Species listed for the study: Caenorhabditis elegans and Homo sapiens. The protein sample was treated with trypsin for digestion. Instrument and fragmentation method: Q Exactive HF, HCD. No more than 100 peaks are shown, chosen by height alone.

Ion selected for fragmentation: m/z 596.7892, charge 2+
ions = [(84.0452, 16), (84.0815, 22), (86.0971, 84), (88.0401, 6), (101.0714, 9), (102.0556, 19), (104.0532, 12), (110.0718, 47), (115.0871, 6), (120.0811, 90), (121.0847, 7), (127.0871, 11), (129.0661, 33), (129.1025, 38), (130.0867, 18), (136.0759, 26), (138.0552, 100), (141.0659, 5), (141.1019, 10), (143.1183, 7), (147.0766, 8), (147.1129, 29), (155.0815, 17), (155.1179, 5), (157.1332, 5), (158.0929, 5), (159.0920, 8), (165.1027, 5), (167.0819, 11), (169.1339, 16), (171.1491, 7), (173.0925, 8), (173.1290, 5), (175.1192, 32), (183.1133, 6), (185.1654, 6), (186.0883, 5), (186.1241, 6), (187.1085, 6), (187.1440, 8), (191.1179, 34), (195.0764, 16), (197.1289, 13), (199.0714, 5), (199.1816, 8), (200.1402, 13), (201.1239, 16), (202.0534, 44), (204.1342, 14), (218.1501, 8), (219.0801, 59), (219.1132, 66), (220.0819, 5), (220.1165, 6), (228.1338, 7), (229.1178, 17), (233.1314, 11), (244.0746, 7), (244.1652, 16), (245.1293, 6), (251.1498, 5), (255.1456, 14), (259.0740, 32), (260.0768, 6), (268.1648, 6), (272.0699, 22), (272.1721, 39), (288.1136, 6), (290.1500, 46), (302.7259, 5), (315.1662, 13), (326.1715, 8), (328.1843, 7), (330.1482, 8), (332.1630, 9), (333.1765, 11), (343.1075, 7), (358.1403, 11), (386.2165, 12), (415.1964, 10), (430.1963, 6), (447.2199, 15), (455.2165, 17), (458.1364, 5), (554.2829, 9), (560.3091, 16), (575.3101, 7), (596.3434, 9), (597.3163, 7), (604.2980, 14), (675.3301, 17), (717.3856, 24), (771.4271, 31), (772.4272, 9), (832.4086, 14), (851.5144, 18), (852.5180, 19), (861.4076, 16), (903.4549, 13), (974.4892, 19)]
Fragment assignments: 86.0971 imm(L/I) | 219.0801 b2 | 129.1025 y1-18 | 147.1129 y1 | 84.0815 imm(K-17) | 102.0556 imm(E) | 974.4892 y8 | 130.0867 y1-17 | 155.0815 b2-64 | 675.3301 y6 | 84.0452 imm(E-18) | 861.4076 y7 | 560.3091 y5 | 447.2199 y4 | 204.1342 y2 | 315.1662 y3-18 | 104.0532 imm(M) | 333.1765 y3 | 415.1964 int LWD | 332.1630 b3 | 159.0920 imm(W) | 187.1085 y2-17 | 268.1648 b3-64 | 186.1241 y2-18 | 430.1963 y4-17 | 88.0401 imm(D) | 220.0819 b2 iso1
Leading candidate: AM(ox)LWDLNEGK
Confidence: 99%
PTMs: oxidation on M2 | Theoretical neutral mass: 1191.5594 Da | Precursor error: +3.7 ppm | Matched intensity: 29% | Backbone bonds with an ion: 8 of 9 | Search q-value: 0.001 | Cleavage: one end was not made by the enzyme | Residues the ladder does not order: A1-M2